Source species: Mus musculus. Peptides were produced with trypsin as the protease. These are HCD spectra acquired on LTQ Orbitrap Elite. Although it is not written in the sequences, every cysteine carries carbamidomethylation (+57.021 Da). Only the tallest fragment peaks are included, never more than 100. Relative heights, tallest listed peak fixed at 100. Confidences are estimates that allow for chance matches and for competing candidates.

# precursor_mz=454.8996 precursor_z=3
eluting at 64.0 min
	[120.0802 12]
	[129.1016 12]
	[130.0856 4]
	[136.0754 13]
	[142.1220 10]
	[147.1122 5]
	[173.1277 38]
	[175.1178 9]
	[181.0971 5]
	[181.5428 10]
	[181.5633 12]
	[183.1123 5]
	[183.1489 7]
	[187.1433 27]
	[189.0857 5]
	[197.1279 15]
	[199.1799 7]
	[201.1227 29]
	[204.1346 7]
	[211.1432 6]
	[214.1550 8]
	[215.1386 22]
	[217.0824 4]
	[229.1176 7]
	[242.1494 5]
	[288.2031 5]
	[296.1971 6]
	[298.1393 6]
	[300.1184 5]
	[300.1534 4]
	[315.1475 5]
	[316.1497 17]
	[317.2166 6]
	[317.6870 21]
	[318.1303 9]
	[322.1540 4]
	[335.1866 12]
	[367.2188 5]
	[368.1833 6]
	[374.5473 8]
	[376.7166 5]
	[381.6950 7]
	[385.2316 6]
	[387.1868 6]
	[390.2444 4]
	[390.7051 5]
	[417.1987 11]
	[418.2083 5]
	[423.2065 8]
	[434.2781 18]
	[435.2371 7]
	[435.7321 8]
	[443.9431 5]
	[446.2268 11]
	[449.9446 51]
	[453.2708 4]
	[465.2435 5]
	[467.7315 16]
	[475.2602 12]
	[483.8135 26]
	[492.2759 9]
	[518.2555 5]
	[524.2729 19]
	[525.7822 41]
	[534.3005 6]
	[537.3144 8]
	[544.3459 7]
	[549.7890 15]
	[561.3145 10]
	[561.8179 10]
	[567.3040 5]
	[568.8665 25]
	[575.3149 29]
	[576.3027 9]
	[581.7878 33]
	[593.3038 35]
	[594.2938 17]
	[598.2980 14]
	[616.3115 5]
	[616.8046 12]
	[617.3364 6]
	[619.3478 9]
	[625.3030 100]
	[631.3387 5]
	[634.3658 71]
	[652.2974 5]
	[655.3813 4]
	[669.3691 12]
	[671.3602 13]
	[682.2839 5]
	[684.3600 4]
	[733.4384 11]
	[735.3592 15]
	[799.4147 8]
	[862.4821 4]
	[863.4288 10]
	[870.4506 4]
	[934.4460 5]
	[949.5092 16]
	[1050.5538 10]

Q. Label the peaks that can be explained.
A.
| m/z | ion |
|---|---|
| 175.1178 | y1 +R |
| 322.1540 | y2 +M[Oxidation] |
| 435.2371 | y3 +L |
| 598.2980 | y4 +Y |
| 735.3592 | y5 +H |
| 368.1833 | y5++ |
| 934.4460 | y7 +AQ |
| 467.7315 | y7++ |
| 524.2729 | y8++ +L |
| 581.7878 | y9++ +D |
| 625.3030 | y10++ +S |
| 201.1227 | b2 +IS |
| 316.1497 | b3 +D |
| 418.2083 | y3-NH3 |
| 534.3005 | y4-CH4SO |
| 671.3602 | y5-CH4SO |
| 799.4147 | y6-CH4SO |
| 870.4506 | y7-CH4SO |
| 435.7321 | y7-CH4SO++ |
| 492.2759 | y8-CH4SO++ |
| 549.7890 | y9-CH4SO++ |
| 593.3038 | y10-CH4SO++ |
| 183.1123 | b2-H2O |
| 298.1393 | b3-H2O |
| 173.1277 | a2 |
| 300.1534 | int(DLA) |
| 387.1868 | int(SDLA) |
| 136.0754 | immonium Y |

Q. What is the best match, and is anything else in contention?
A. ISDLAQHYLM[Oxidation]R, probability 99%

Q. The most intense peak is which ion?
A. m/z 625.3030 is due to y10++, that is, the last 10 residues (SDLAQHYLMR), charge 2+.